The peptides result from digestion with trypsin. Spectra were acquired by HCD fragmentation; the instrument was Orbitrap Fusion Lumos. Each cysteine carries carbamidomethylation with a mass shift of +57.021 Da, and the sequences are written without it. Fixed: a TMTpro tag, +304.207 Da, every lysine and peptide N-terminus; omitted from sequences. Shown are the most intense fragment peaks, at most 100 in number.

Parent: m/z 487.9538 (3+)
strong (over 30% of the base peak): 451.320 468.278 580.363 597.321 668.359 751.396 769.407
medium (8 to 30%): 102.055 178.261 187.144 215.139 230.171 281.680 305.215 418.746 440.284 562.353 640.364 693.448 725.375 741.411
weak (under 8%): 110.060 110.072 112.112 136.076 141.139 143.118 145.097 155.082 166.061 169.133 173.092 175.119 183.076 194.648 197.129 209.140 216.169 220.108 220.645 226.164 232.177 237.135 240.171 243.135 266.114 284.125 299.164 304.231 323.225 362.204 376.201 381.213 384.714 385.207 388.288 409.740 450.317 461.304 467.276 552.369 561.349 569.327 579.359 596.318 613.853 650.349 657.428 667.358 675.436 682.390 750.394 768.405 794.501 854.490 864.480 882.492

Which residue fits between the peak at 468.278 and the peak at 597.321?
A residue mass of 129.043, that of glutamate (E), matches the observed gap of 129.043.

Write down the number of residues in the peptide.
The peptide has 7 residues.

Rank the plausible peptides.
* YEATLEK [confident]

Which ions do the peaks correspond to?
102.06 = imm. E | 136.08 = imm. Y | 145.10 = internal AT-CO | 155.08 = internal AT-H2O | 173.09 = internal AT | 187.14 = internal TL-CO | 197.13 = internal TL-H2O | 215.14 = internal TL | 226.16 = y1 2+ | 243.14 = internal LE | 281.68 = y2-H2O 2+ | 305.22 = intact tag | 440.28 = a1 | 451.32 = y1 | 468.28 = b1 | 562.35 = y2-H2O | 569.33 = a2 | 580.36 = y2 | 597.32 = b2 | 640.36 = a3 | 650.35 = b3-H2O | 668.36 = b3 | 675.44 = y3-H2O | 693.45 = y3 | 741.41 = a4 | 751.40 = b4-H2O | 769.41 = b4 | 794.50 = y4 | 854.49 = a5 | 864.48 = b5-H2O | 882.49 = b5

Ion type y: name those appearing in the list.
y1, y2, y3 and y4.

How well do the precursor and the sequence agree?
Calc. m/z 487.9530, error +1.6 ppm.

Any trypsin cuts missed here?
It has none.

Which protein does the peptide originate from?
Albumin (Alb, P07724), residues 377 to 383.